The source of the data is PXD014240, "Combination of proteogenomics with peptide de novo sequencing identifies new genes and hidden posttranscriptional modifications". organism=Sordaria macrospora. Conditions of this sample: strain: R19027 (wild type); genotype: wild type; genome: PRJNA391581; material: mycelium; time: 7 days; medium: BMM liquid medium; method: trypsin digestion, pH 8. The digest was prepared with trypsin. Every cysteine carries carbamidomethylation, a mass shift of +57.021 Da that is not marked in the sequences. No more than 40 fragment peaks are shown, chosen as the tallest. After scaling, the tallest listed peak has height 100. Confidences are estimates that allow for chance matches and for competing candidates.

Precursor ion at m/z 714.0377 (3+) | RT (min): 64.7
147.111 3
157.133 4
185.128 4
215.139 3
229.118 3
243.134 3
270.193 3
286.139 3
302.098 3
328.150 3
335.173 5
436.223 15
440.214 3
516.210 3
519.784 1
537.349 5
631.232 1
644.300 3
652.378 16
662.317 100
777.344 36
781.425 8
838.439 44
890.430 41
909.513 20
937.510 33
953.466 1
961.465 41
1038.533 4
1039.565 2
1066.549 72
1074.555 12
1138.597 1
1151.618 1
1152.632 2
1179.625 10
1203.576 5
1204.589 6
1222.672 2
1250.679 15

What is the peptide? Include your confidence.
LRGPIDEGVELAIDPETGMK [firm]

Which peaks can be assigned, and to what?
147.111 -> y1; 157.133 -> int LA-CO; 185.128 -> int LA; 215.139 -> int EL-CO; 229.118 -> int ID; 243.134 -> int EL; 270.193 -> b2; 286.139 -> int EGV; 302.098 -> int DEG; 328.150 -> int PET; 335.173 -> y3; 436.223 -> y4; 516.210 -> int PETGM; 537.349 -> b5; 644.300 -> y6-H2O; 652.378 -> b6; 662.317 -> y6; 777.344 -> y7; 781.425 -> b7; 838.439 -> b8; 890.430 -> y8; 909.513 -> a9; 937.510 -> b9; 961.465 -> y9; 1066.549 -> b10; 1074.555 -> y10; 1179.625 -> b11; 1203.576 -> y11; 1204.589 -> y11 isotope; 1222.672 -> a12; 1250.679 -> b12

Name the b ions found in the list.
b2, b5, b6, b7, b8, b9, b10, b11 and b12.

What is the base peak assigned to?
What appears at m/z 662.317 is y6, namely the last 6 residues (PETGMK), charge 1+.

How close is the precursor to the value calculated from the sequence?
The theoretical m/z is 714.0367, which gives an error of +1.4 ppm.

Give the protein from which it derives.
Uncharacterized protein (SMACR_02856, A0A8S8ZPR3), residues 153 to 172.